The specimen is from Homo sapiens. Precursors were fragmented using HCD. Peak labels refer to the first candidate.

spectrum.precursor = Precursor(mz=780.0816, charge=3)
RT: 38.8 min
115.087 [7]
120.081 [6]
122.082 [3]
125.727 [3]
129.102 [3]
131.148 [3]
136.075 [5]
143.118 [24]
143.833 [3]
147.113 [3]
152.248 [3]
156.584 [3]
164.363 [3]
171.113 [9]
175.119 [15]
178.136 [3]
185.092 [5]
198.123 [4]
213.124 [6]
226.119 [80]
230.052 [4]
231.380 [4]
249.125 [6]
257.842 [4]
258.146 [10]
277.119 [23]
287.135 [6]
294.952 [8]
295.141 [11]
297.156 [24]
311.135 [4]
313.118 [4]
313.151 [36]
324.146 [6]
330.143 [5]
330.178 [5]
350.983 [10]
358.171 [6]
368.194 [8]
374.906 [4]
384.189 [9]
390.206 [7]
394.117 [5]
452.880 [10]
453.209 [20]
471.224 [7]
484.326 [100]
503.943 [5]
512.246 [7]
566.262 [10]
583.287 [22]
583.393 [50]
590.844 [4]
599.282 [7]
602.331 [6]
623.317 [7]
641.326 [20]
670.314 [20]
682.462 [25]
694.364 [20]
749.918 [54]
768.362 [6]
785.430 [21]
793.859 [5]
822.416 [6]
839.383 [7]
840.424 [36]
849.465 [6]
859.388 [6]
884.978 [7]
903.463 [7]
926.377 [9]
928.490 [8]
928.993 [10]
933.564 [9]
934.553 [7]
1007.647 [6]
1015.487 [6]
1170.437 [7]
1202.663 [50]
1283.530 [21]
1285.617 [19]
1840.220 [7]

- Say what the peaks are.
  * 143.118 = a_2
* 171.113 = b_2
* 175.119 = y_1
* 185.092 = int. SP
* 198.123 = int. PQ-CO
* 226.119 = int. PQ
* 258.146 = b_3
* 287.135 = int. QSA
* 295.141 = int. SPQ-H2O
* 297.156 = int. QAP
* 313.151 = int. SPQ
* 358.171 = int. SAQA
* 368.194 = int. AQAP
* 384.189 = int. PQSA
* 484.326 = y_4
* 512.246 = int. PQSAQ
* 566.262 = int. PQAPGD
* 583.287 = int. PQSAQA
* 583.393 = y_5
* 623.317 = b_7-H2O
* 641.326 = b_7
* 682.462 = y_6
* 694.364 = y_20+++
* 749.918 = y_14++
* 785.430 = y_15++
* 822.416 = b_9-H2O
* 840.424 = b_9
* 849.465 = y_16++
* 884.978 = y_17++
* 928.490 = y_18++
* 928.993 = y_18++ M+1
* 933.564 = y_8
* 1202.663 = y_11

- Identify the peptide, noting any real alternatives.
  GISPQSAQAPQAPGDNHVVPVLR
Chance of being right: 99%